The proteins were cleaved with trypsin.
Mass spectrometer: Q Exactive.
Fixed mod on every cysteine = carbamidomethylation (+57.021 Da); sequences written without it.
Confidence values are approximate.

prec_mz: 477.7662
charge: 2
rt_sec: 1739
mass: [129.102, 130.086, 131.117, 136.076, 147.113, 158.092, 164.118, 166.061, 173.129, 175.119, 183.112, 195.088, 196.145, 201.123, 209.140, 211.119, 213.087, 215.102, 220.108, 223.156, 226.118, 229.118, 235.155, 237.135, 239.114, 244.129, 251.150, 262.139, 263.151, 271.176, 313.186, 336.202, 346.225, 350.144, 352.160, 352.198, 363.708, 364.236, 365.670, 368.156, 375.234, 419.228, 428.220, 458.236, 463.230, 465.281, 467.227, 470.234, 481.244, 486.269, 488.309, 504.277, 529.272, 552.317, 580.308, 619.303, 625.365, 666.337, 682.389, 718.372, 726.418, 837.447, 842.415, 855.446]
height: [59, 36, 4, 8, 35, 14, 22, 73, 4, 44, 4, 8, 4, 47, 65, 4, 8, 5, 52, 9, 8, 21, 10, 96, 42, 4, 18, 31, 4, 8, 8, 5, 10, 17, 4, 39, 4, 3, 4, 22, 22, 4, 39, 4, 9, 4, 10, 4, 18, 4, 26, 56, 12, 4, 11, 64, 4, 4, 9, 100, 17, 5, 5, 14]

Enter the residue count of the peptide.
A total of 8 residues.

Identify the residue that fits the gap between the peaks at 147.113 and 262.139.
The match is aspartate (D): gap 115.026, residue mass 115.027.

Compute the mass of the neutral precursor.
953.518 Da; that is (m/z − 1.00728) times 2.

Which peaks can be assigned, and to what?
y1+	147.113
y2+	262.139
y4+	488.309
y5+	625.365
y5++	313.186
y6+	726.418
y6++	363.708
b2+	229.118
b4+	467.227
b5+	580.308
y1-H2O+	129.102
y1-NH3+	130.086
y2-H2O+	244.129
y7-H2O+	837.447
y7-H2O++	419.228
a2+	201.123
a5+	552.317
internal ETH-H2O	350.144
internal THL	352.198
internal HLI	364.236
internal ETH	368.156
internal THLI	465.281

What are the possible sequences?
1) VETHLIDK (confidence 0.99)

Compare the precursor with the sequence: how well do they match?
Theoretical m/z 477.7664; mass error -0.4 ppm.